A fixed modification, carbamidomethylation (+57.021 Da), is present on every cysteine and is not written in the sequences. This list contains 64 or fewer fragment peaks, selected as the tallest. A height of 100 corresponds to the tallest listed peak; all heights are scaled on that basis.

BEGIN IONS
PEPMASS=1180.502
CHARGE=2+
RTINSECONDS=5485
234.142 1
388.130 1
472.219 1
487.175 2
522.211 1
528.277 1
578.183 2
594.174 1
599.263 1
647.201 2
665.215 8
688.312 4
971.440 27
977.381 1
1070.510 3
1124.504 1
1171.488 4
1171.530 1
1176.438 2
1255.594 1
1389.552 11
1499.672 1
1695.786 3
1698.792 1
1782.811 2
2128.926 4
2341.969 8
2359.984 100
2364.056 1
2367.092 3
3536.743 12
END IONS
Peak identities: 234.142 = y2, 528.277 = y4, 688.312 = y5, 971.440 = y7, 1070.510 = y8, 1255.594 = y10, 1499.672 = y12, 1695.786 = y14, 1782.811 = y15, 2128.926 = y17, 578.183 = b4, 665.215 = b5, 1176.438 = b10, 1389.552 = b12, 647.201 = b5-H2O, 1171.488 = precursor-H2O 2+, 2359.984 = precursor
Proposed sequence: ACCWSPVDEANVPWCFFSK
How sure: very strong, 99%
Calculated mass: 2358.9860 Da | Share of listed intensity explained: 83% | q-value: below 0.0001 | Observed mass: 2358.989 Da | Residues whose order the peaks leave open: A1-C2, C3-W4, P6-V7, D8-E9, P13-W14, S18-K19

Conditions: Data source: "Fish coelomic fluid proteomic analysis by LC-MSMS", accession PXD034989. Proteolysis was carried out with trypsin. Data acquired on timsTOF Pro.